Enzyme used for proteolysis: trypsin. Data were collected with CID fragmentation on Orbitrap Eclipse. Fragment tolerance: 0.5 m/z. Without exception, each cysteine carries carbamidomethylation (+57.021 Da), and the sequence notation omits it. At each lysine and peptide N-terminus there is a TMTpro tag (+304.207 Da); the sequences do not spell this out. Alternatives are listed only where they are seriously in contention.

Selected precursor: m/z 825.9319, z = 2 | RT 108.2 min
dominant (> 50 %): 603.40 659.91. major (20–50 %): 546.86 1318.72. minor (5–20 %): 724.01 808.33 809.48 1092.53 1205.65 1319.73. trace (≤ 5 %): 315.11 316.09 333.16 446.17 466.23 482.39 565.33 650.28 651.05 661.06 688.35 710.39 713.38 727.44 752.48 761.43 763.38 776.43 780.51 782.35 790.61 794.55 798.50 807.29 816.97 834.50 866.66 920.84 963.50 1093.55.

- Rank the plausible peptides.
    DTELAEELLQW (high, 99%)

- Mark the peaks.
  1318.72 is b9 | 1205.65 is b8 | 1092.53 is b7 | 1319.73 is b9+i | 333.16 is y2 | 963.50 is b6 | 816.97 is p-H2O(2+) | 763.38 is b4 | 315.11 is y2-H2O | 834.50 is b5 | 1093.55 is b7+i | 446.17 is y3 | 650.28 is b3 | 688.35 is y5

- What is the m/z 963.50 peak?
  Peak m/z 963.50 -> b6: the first 6 residues (DTELAE), charge 1+.

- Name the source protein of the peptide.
  Clathrin heavy chain 1 (CLTC, Q00610), residues 1546 to 1556.

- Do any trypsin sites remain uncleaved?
  There are none.